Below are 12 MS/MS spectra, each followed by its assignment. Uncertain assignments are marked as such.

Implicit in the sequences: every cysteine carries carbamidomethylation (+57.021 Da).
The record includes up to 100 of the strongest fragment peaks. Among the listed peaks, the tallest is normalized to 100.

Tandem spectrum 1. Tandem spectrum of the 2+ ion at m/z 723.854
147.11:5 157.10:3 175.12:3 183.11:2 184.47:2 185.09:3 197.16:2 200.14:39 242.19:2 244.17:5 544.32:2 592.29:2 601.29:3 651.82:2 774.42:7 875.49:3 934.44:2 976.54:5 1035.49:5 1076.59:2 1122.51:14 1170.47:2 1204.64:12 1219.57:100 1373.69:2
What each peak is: {"1219.57": "y10", "200.14": "a2", "1122.51": "y9", "774.42": "y6", "1035.49": "y8", "175.12": "y1", "601.29": "y10-H2O(2+)", "185.09": "internal PS", "157.10": "internal PS-CO", "544.32": "y4", "934.44": "y7"}
Top hit: NLPSTCTEQQLR - very high

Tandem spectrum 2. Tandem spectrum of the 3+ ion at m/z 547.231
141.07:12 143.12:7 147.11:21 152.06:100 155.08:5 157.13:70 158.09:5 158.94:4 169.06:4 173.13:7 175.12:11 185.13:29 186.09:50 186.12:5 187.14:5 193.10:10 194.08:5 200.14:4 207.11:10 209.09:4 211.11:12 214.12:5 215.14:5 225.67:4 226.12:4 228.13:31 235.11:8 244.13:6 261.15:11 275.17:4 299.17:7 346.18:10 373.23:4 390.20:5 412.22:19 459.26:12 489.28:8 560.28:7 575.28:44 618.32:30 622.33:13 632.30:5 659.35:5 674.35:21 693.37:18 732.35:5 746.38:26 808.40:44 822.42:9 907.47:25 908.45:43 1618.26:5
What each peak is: {"746.38": "y6", "147.11": "y1", "261.15": "y2", "244.13": "y2-NH3", "659.35": "y5"}
Top hit: ENDM(ox)ECVSRNQNK - high

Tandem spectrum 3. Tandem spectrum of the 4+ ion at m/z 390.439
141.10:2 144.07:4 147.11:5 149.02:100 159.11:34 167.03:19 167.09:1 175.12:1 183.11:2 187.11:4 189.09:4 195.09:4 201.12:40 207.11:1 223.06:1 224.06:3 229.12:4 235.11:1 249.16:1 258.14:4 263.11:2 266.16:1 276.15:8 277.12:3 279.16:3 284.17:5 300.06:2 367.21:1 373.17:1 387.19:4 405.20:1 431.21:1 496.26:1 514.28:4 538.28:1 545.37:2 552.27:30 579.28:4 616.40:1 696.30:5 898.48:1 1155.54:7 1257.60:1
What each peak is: {"159.11": "a2", "147.11": "y1", "284.17": "y2", "187.11": "b2", "514.28": "y4-CH4SO", "367.21": "y3-CH4SO", "1257.60": "y11", "266.16": "y2-H2O", "431.21": "y3", "898.48": "y8-CH4SO"}
Top hit: SVDTGHLDGVFM(ox)HK - high

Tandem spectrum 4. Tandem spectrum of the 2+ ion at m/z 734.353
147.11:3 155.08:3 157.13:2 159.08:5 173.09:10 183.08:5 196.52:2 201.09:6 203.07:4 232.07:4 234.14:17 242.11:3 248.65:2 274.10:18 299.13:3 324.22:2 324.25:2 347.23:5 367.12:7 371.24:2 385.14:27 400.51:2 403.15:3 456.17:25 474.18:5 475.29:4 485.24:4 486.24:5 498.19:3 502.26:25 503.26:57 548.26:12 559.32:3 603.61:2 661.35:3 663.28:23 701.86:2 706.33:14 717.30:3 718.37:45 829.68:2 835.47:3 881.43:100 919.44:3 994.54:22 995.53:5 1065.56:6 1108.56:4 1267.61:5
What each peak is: {"881.43": "y8", "718.37": "y7", "385.14": "b4-H2O", "456.17": "b5-H2O", "274.10": "internal ASD", "234.14": "y2", "173.09": "a2", "201.09": "b2", "1065.56": "y10", "1267.61": "y12", "474.18": "b5", "347.23": "y3", "183.08": "b2-H2O", "159.08": "internal AS", "475.29": "y4", "203.07": "internal SD", "661.35": "y6", "403.15": "b4", "147.11": "y1"}
Top hit: EASDAIYGGEQISK - very high

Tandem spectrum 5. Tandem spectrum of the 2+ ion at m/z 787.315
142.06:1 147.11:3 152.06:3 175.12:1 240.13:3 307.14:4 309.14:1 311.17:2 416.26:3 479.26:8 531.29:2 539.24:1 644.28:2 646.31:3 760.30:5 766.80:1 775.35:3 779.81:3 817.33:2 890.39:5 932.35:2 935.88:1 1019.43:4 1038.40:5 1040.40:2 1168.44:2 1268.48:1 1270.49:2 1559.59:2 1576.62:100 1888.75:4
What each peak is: {"307.14": "y2", "147.11": "y1", "644.28": "b5"}
Top hit: (pyro)-QRFNDDYDETCK - high

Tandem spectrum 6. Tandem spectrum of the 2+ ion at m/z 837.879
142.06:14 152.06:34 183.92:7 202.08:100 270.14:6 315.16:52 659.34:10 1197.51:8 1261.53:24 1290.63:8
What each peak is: {"202.08": "b2", "315.16": "b3", "1261.53": "y10"}
Top hit: SNLVEEDM(ox)QTYTTK - low

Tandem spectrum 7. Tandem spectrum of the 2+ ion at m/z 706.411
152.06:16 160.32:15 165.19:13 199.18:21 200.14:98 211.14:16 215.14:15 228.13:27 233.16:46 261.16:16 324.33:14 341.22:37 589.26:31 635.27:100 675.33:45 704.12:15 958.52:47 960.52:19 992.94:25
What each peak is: {"200.14": "a2", "958.52": "y9", "675.33": "y6", "341.22": "b3", "228.13": "b2"}
Top hit: NLLLGLIGVQEDK - high

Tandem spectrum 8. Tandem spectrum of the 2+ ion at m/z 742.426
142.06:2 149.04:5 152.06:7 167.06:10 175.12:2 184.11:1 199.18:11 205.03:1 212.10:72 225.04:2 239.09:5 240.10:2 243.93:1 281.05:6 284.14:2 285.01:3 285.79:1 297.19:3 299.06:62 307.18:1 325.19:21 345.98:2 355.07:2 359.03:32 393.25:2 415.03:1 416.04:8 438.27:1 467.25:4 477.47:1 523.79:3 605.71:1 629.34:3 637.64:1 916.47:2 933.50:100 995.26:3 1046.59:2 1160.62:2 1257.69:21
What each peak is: {"933.50": "y7", "325.19": "internal IPN", "1257.69": "y10", "199.18": "a2", "467.25": "y7(2+)", "523.79": "y8(2+)", "629.34": "y10(2+)", "1160.62": "y9", "916.47": "y7-NH3", "1046.59": "y8", "175.12": "y1", "438.27": "b4"}
Top hit: LIPNIPFQCLLR - high

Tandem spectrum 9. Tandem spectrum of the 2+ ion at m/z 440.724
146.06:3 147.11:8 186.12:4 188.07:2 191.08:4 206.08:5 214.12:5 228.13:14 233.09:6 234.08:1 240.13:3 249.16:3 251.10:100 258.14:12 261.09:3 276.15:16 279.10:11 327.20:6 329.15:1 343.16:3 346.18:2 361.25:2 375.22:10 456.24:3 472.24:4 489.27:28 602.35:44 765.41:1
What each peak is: {"251.10": "a2", "602.35": "y5", "489.27": "y4", "276.15": "y2", "228.13": "internal IN", "258.14": "y2-H2O", "279.10": "b2", "375.22": "y3", "147.11": "y1", "327.20": "internal INV", "214.12": "internal NV", "472.24": "y4-NH3", "186.12": "internal NV-CO", "261.09": "b2-H2O", "456.24": "internal INVE", "343.16": "internal NVE", "765.41": "y6"}
Top hit: DYINVEK - very high

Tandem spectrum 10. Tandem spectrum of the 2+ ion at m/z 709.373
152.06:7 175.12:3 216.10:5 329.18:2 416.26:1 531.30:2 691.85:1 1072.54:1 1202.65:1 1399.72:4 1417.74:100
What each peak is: {"1417.74": "parent", "216.10": "b2", "175.12": "y1", "329.18": "b3", "531.30": "y4", "1072.54": "y9-NH3", "1202.65": "y10"}
Top hit: SQLTSQLEEARR - high

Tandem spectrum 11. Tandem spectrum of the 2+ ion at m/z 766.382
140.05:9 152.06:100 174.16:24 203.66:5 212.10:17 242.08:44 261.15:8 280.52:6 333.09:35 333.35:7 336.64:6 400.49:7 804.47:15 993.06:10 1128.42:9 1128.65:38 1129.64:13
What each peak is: {"1128.65": "y10", "333.09": "b3", "804.47": "y7", "261.15": "y2"}
Top hit: DCGAPNIPVYALNK - high

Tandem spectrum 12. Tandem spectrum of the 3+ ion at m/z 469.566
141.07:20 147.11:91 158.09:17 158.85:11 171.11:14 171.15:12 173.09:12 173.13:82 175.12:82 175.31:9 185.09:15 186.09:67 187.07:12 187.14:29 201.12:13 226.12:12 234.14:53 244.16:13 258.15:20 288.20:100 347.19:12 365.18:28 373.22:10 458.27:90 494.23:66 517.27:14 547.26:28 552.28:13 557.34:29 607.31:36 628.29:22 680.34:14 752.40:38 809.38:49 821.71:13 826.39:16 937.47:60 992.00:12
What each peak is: {"147.11": "y1", "494.23": "y4", "234.14": "y2", "607.31": "y5", "365.18": "y3", "628.29": "b6"}
Top hit: KPDGTEATIEMSK - very high

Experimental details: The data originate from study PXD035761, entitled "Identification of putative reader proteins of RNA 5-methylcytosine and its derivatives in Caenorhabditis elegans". Sample species: Caenorhabditis elegans. For digestion, trypsin was used. Acquisition instrument: Q Exactive. Processing: isotope clusters collapsed and converted to charge 1; other peaks left as measured.